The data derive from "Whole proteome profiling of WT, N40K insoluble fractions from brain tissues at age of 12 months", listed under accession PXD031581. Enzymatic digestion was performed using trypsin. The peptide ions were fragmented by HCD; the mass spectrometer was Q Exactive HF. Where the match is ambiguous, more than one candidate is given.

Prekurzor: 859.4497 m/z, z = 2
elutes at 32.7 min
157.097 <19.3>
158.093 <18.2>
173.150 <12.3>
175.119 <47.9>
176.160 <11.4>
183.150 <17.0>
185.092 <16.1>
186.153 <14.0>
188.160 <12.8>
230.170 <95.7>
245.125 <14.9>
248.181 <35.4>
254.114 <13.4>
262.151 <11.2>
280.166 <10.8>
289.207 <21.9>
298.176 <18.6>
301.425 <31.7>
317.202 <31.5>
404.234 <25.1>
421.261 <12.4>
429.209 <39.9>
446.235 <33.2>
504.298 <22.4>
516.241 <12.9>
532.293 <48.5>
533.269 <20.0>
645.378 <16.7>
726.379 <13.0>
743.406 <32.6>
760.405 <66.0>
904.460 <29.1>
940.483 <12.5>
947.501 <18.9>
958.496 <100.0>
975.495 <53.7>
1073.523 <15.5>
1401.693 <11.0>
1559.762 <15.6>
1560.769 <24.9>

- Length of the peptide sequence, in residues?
  Number of residues: 15.

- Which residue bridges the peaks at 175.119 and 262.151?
  Taking the difference yields 87.032, in agreement with serine (S), residue mass 87.032.

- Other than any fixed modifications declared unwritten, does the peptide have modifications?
  Modified: yes (a TMT 6/10/11-plex tag on the N-terminus).

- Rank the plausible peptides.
  [TMT6plex]-SSQLDSGAPLSPSSR, 99%

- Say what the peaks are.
  958.496 y10; 230.170 cleaved tag; 760.405 b5; 975.495 b8; 532.293 b3; 175.119 y1; 429.209 y4-NH3; 446.235 y4; 743.406 y7; 317.202 b1; 904.460 b7; 404.234 b2; 504.298 a3; 289.207 a1; 533.269 y5; 157.097 internal SP-CO; 947.501 a8; 298.176 internal PLS; 158.093 y1-NH3; 645.378 b4; 185.092 internal SP; 1073.523 y11; 245.125 y2-NH3; 726.379 y7-NH3; 516.241 y5-NH3; 940.483 y10-H2O; 262.151 y2; 1401.693 y14; 280.166 internal PLS-H2O

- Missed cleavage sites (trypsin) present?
  Zero missed sites.

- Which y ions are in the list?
  y1, y2, y4, y5, y7, y10, y11 and y14.

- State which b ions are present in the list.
  b1, b2, b3, b4, b5, b7 and b8.

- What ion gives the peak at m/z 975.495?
  m/z 975.495 represents b8, namely the first 8 residues (SSQLDSGA), charge 1+.